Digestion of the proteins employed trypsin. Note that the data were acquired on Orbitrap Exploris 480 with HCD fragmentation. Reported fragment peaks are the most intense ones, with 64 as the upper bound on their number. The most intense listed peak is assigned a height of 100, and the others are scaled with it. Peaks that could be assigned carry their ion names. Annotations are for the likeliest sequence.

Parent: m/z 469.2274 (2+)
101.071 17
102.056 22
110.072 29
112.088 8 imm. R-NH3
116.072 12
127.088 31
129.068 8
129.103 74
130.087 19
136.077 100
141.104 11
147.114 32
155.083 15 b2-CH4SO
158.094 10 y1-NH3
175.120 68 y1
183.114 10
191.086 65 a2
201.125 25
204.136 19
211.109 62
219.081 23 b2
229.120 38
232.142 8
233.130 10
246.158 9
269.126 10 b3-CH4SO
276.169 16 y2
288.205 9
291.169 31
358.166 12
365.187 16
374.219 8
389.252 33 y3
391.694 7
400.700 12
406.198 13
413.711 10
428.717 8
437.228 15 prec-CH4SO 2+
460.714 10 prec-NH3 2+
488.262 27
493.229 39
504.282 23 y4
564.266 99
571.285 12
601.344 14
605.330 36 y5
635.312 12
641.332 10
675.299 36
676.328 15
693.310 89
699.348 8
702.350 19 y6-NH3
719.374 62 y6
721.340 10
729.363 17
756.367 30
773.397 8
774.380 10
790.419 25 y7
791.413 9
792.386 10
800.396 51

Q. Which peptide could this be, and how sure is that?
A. M[Oxidation]ANTDLTR (confidence 0.99)

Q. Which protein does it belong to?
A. Large ribosomal subunit protein uL4 C-terminal domain-containing protein (692659, A0A8R2C6L3), residues 287 to 294; it is shared, with other genes numbering 1.

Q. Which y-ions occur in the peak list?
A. y1, y2, y3, y4, y5, y6 and y7.